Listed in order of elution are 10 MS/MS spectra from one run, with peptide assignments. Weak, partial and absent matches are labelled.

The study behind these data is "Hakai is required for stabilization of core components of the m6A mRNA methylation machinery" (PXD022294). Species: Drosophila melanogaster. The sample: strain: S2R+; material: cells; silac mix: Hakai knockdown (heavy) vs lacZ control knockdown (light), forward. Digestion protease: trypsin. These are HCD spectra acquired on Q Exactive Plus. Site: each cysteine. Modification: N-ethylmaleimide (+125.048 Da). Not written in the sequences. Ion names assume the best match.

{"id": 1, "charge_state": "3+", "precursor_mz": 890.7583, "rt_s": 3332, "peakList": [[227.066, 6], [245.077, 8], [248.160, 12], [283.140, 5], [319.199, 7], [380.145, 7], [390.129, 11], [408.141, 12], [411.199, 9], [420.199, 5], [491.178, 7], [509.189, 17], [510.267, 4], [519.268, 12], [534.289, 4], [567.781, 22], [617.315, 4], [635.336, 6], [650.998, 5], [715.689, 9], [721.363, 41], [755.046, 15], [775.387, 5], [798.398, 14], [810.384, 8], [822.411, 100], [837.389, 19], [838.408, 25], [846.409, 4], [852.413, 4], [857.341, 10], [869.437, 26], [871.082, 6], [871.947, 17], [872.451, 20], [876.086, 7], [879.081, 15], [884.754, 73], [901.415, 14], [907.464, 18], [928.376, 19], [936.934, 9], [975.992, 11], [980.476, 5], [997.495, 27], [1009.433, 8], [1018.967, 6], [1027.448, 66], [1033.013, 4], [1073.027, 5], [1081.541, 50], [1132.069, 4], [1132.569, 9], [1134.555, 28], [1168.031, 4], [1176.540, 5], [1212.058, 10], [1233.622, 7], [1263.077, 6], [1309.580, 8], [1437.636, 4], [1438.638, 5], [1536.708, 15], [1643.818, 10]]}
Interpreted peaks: b2-H2O at 227.066 | b2 at 245.077 | y2 at 248.160 | int PGQ at 283.140 | y3 at 319.199 | a3 at 380.145 | b3-H2O at 390.129 | b3 at 408.141 | int PGQQ at 411.199 | int PNHA at 420.199 | b4-H2O at 491.178 | b4 at 509.189 | int PGQQV at 510.267 | int PNHAV at 519.268 | y5 at 534.289 | y10(2+) at 567.781 | y11(2+) at 617.315 | y6 at 635.336 | y21(3+) at 755.046 | y7 at 798.398 | y15(2+) at 822.411 | b15(2+) at 837.389 | y23(3+) at 838.408 | y8-NH3 at 852.413 | b7 at 857.341 | y8 at 869.437 | y16(2+) at 871.947 | y16(2+) M+1 at 872.451 | parent-H2O(3+) at 884.754 | b16(2+) at 901.415 | y17(2+) at 907.464 | b8 at 928.376 | b17(2+) at 936.934 | y18(2+) at 975.992 | y9-NH3 at 980.476 | y9 at 997.495 | b9-H2O at 1009.433 | b9 at 1027.448 | y19(2+) at 1033.013 | y20-NH3(2+) at 1073.027 | y20(2+) at 1081.541 | y21(2+) at 1132.069 | y21(2+) M+1 at 1132.569 | y10 at 1134.555 | b21-NH3(2+) at 1168.031 | b21(2+) at 1176.540 | b22(2+) at 1212.058 | y11 at 1233.622 | b12 at 1309.580 | b13 at 1437.636 | b13 M+1 at 1438.638 | b14 at 1536.708 | y15 at 1643.818
Ranking:
* (ac)-DSYTPNHAVPGQQVHQAYTSQATK: medium

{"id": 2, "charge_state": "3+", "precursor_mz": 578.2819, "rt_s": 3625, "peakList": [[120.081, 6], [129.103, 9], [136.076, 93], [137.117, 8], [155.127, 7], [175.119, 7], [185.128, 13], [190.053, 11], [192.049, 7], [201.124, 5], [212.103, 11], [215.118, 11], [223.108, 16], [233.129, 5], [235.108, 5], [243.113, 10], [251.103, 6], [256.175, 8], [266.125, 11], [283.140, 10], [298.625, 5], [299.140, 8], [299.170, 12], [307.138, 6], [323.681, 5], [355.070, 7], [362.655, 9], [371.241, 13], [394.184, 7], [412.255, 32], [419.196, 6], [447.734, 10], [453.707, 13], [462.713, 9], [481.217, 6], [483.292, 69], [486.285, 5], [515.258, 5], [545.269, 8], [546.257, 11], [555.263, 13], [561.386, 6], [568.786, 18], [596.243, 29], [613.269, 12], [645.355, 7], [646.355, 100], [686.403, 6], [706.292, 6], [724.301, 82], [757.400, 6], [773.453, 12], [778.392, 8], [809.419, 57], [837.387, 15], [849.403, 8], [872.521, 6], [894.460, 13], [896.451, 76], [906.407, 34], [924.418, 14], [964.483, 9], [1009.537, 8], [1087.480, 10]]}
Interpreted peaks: imm(Y) at 136.076 | y1 at 185.128 | int LS at 201.124 | int SY-CO at 223.108 | int YA at 235.108 | int SY at 251.103 | b2 at 266.125 | b5(2+) at 298.625 | y2 at 299.170 | y5(2+) at 323.681 | b6(2+) at 362.655 | b3 at 394.184 | y3 at 412.255 | b7(2+) at 419.196 | b8-H2O(2+) at 453.707 | b8(2+) at 462.713 | b4 at 481.217 | y4 at 483.292 | b5 at 596.243 | y5 at 646.355 | b6-H2O at 706.292 | b6 at 724.301 | y6 at 809.419 | b7 at 837.387 | y7 at 896.451 | b8-H2O at 906.407 | b8 at 924.418 | y8 at 1009.537 | b9 at 1087.480
Ranking:
* HQQSDQLSYYAINR(+10): high

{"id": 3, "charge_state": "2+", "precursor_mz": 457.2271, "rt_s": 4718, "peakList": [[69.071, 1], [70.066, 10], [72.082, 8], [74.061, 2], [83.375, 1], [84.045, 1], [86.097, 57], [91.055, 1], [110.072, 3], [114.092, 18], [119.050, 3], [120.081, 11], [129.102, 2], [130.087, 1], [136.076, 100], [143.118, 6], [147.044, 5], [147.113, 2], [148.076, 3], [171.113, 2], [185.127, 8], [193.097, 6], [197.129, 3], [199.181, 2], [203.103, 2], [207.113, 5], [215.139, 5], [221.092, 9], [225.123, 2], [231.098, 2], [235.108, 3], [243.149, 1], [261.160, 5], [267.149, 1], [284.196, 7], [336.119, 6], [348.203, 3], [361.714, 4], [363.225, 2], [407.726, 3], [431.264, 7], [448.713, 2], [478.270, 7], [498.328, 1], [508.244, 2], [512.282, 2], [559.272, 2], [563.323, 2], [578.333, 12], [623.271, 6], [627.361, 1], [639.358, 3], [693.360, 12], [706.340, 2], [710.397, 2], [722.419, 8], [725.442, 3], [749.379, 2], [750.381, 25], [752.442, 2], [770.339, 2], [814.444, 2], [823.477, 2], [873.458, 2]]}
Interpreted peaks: imm(V) at 72.082 | imm(F) at 120.081 | imm(Y) at 136.076 | y1 at 185.127 | a2 at 193.097 | b2 at 221.092 | y2 at 284.196 | b3 at 336.119 | y3 at 431.264 | parent-NH3(2+) at 448.713 | y4 at 578.333 | y5 at 693.360 | y6 at 750.381
Ranking:
* YGDFFVR(+10): high

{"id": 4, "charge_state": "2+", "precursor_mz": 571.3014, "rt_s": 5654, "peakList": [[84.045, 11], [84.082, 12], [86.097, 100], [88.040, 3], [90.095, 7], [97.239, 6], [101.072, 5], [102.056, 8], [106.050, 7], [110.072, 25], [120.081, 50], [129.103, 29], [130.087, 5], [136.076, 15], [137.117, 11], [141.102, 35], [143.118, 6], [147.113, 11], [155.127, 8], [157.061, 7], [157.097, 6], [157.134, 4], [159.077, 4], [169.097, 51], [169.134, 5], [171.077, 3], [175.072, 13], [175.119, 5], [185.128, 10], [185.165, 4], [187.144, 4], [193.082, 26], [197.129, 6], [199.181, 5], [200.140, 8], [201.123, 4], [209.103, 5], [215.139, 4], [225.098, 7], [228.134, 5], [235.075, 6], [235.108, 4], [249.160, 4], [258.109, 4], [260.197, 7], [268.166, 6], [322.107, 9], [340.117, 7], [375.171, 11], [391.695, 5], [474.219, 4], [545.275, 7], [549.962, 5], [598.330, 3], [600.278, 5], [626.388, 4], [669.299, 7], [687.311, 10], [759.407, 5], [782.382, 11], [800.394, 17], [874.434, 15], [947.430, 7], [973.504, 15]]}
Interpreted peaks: imm(K-NH3) at 84.082 | imm(L/I) at 86.097 | imm(D) at 88.040 | y1-H2O at 129.103 | y1-NH3 at 130.087 | a2 at 141.102 | y1 at 147.113 | b2 at 169.097 | b3 at 268.166 | y2 at 375.171 | y4 at 545.275 | y6 at 759.407 | y7 at 874.434 | y8 at 973.504
Ranking:
* (+26)-AAVDTIGICK: medium

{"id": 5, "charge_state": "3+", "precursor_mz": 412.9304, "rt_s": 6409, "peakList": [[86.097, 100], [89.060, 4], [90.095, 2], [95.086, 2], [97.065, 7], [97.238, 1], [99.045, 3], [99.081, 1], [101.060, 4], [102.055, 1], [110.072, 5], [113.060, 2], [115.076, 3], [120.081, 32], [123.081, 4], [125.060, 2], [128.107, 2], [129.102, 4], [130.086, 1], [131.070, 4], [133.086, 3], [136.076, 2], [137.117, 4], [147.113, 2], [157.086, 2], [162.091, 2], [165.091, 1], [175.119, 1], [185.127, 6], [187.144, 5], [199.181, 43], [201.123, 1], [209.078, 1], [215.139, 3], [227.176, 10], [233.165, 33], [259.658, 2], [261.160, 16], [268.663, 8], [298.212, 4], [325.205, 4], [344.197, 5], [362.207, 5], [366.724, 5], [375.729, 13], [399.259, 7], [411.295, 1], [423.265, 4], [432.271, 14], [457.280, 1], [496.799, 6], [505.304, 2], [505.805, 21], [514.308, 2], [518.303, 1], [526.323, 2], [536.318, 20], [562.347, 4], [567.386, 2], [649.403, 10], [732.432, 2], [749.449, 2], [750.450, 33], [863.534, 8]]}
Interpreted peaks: imm(L/I) at 86.097 | imm(H) at 110.072 | imm(F) at 120.081 | y1 at 185.127 | int LT-CO at 187.144 | a2 at 199.181 | int LT at 215.139 | b2 at 227.176 | int IF-CO at 233.165 | y4-H2O(2+) at 259.658 | int IF at 261.160 | y4(2+) at 268.663 | y2 at 298.212 | y5(2+) at 325.205 | int FLT-H2O at 344.197 | int FLT at 362.207 | y6-H2O(2+) at 366.724 | y6(2+) at 375.729 | y3 at 399.259 | y7-H2O(2+) at 423.265 | y7(2+) at 432.271 | y8-H2O(2+) at 496.799 | y8(2+) at 505.805 | y4-H2O at 518.303 | y4 at 536.318 | y9(2+) at 562.347 | y5 at 649.403 | y6 at 750.450 | y7 at 863.534
Ranking:
* IIFLTIHTLR(+10): high

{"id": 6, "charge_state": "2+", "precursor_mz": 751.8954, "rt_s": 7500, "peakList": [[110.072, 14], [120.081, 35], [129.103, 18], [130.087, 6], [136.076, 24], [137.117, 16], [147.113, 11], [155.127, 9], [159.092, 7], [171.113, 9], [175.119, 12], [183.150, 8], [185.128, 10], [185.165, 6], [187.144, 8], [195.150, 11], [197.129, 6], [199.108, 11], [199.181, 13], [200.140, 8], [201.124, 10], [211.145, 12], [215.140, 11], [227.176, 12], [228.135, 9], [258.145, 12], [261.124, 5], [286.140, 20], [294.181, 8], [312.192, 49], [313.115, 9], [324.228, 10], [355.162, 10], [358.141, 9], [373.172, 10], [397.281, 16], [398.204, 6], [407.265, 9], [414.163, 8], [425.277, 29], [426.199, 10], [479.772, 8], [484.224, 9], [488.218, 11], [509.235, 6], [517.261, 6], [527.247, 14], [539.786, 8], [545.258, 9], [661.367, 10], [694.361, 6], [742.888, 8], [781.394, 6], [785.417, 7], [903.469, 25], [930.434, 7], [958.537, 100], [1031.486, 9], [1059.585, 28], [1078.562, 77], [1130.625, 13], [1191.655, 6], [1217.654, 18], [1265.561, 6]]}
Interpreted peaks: y1-H2O at 129.103 | y1-NH3 at 130.087 | y1 at 147.113 | imm(W) at 159.092 | y2-H2O at 200.140 | y2-NH3 at 201.124 | a3 at 258.145 | b3 at 286.140 | b4-H2O at 355.162 | b4 at 373.172 | b5-H2O at 426.199 | y9(2+) at 479.772 | a6 at 517.261 | b6-H2O at 527.247 | b6 at 545.258 | y6 at 661.367 | parent-H2O(2+) at 742.888 | y9 at 958.537 | y10 at 1059.585 | y11 at 1130.625 | y12 at 1217.654
Ranking:
* DGLSATPSIGAW(ox)LAK: very low

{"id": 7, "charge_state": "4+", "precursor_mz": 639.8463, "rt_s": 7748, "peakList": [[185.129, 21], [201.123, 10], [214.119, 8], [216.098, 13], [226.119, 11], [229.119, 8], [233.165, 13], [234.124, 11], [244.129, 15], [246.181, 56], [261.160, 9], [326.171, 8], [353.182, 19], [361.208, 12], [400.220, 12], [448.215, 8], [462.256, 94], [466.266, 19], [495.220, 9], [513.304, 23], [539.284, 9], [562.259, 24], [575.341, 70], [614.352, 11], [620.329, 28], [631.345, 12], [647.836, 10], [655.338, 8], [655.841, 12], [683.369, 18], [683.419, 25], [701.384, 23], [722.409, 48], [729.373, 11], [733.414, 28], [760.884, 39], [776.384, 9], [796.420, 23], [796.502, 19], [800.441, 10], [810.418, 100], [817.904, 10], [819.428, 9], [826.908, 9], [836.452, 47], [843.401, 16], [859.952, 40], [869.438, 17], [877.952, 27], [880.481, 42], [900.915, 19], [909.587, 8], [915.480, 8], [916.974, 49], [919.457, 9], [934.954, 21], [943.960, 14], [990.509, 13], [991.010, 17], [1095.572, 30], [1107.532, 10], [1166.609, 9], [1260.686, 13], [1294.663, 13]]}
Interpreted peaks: int DL-CO at 201.123 | int VN at 214.119 | int DL at 229.119 | int FI-CO at 233.165 | a3 at 244.129 | y2 at 246.181 | int FI at 261.160 | int PEV at 326.171 | y3 at 361.208 | b4 at 400.220 | y4 at 462.256 | int DLEH at 495.220 | b5 at 513.304 | int PEVVN at 539.284 | y5 at 575.341 | b6 at 614.352 | b12(2+) at 647.836 | b7-H2O at 683.369 | b7 at 701.384 | y6 at 722.409 | b14(2+) at 760.884 | b15(2+) at 810.418 | y7-NH3 at 819.428 | y7 at 836.452 | b16(2+) at 859.952 | y15-NH3(2+) at 869.438 | y15(2+) at 877.952 | b9 at 915.480 | b17(2+) at 916.974 | b18(2+) at 990.509 | b18(2+) M+1 at 991.010 | y11 at 1260.686 | b12 at 1294.663
Ranking:
* GVDKITSVDLEHPEVVNFITDVK isolated at M+2: high

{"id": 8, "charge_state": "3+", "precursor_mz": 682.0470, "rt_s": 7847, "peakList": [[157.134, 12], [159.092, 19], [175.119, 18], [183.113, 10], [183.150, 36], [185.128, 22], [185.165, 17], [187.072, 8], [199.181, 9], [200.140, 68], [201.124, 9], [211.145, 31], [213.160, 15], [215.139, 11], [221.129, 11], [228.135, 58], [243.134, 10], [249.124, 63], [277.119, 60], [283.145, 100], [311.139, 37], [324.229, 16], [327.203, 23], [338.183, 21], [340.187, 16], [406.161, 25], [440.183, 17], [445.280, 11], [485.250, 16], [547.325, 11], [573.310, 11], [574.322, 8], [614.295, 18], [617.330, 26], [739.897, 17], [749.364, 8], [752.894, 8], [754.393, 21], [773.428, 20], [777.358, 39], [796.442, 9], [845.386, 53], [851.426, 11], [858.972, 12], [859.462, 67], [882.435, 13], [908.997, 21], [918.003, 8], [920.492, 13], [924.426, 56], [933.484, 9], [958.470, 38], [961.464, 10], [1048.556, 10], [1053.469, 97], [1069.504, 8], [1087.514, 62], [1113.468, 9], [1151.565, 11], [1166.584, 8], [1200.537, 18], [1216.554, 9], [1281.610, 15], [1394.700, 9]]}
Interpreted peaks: y1 at 175.119 | a2 at 200.140 | b2 at 228.135 | int PIL at 324.229 | b3 at 327.203 | y15(3+) at 573.310 | y13(2+) at 754.393 | y15(2+) at 859.462 | y7 at 882.435 | y16(2+) at 908.997 | y10 at 1166.584 | y11 at 1281.610 | y12 at 1394.700
Ranking:
* NIVPILLDANVSN(deam)YDKVR: medium

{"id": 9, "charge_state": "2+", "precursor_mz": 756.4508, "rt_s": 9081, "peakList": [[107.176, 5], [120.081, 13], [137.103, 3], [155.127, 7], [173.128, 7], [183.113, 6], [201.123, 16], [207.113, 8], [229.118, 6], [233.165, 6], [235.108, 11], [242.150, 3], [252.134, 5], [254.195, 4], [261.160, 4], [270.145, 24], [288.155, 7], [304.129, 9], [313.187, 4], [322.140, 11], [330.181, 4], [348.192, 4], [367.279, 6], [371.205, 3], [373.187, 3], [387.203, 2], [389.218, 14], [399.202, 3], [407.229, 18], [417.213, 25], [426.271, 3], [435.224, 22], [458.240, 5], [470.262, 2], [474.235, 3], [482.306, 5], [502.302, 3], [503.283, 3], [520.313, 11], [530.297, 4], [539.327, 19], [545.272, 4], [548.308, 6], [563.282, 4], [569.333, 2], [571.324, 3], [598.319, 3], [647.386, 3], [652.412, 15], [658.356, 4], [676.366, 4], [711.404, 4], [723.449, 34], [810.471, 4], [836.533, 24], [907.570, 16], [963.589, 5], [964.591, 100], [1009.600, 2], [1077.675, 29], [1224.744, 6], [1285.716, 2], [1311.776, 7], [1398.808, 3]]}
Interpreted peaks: imm(F) at 120.081 | y1 at 155.127 | a2 at 173.128 | b2-H2O at 183.113 | b2 at 201.123 | int SF-CO at 207.113 | int DL at 229.118 | int FI-CO at 233.165 | int SF at 235.108 | int IGA at 242.150 | y2 at 254.195 | int FI at 261.160 | b3-H2O at 270.145 | b3 at 288.155 | int SSF-H2O at 304.129 | int GAIA at 313.187 | int SSF at 322.140 | int SFI-H2O at 330.181 | int SFI at 348.192 | y3 at 367.279 | int FIGA at 389.218 | a4 at 407.229 | b4-H2O at 417.213 | b4 at 435.224 | y4 at 482.306 | a5 at 520.313 | b5-H2O at 530.297 | y5 at 539.327 | b5 at 548.308 | y13-H2O(2+) at 647.386 | y6 at 652.412 | b7-H2O at 658.356 | b7 at 676.366 | y7 at 723.449 | y8 at 836.533 | y9 at 907.570 | y10 at 964.591 | y11 at 1077.675 | y12 at 1224.744 | y13 at 1311.776 | y14 at 1398.808
Ranking:
* LSSFIGAIAIGDLVK(+8): high

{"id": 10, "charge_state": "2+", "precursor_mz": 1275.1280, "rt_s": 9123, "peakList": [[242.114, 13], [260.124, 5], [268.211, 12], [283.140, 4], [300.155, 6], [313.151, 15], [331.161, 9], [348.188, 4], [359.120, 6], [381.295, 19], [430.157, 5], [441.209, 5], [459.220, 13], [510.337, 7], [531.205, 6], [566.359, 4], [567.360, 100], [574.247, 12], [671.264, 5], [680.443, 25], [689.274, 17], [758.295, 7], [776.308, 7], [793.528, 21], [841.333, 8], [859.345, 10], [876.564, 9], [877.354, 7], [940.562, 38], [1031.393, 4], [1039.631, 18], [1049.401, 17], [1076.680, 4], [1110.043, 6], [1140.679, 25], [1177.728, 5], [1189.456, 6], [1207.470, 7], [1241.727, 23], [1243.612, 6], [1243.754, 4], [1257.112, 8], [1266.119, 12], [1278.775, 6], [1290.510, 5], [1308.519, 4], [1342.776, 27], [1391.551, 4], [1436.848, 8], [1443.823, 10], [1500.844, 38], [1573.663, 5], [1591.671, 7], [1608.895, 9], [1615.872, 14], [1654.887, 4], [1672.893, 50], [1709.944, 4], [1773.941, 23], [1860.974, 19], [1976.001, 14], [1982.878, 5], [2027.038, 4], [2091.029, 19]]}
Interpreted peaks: b3-H2O at 242.114 | b3 at 260.124 | y2 at 268.211 | int IGE at 300.155 | b4-H2O at 313.151 | b4 at 331.161 | int QDD at 359.120 | y3 at 381.295 | int AQDD at 430.157 | b5-H2O at 441.209 | b5 at 459.220 | y4 at 510.337 | y5 at 567.360 | b6 at 574.247 | b7-H2O at 671.264 | y6 at 680.443 | b7 at 689.274 | b8-H2O at 758.295 | b8 at 776.308 | y7 at 793.528 | b9-H2O at 859.345 | y8-CH4SO at 876.564 | b9 at 877.354 | y8 at 940.562 | b11-H2O at 1031.393 | y9 at 1039.631 | b11 at 1049.401 | y10-CH4SO at 1076.680 | y21(2+) at 1110.043 | y10 at 1140.679 | y11-CH4SO at 1177.728 | b13-H2O at 1189.456 | b13 at 1207.470 | y11 at 1241.727 | parent-H2O(2+) at 1266.119 | y12-CH4SO at 1278.775 | b14-H2O at 1290.510 | b14 at 1308.519 | y12 at 1342.776 | b15-H2O at 1391.551 | y14-CH4SO at 1436.848 | y13 at 1443.823 | y14 at 1500.844 | b17-H2O at 1591.671 | y16-CH4SO at 1608.895 | y15 at 1615.872 | y16-H2O at 1654.887 | y16 at 1672.893 | y17-CH4SO at 1709.944 | y17 at 1773.941 | y18 at 1860.974 | y19 at 1976.001 | b20 at 1982.878 | y20-CH4SO at 2027.038 | y20 at 2091.029
Ranking:
* ASTAQDDSTGDGTTTTVM(ox)LIGELLK(+8): high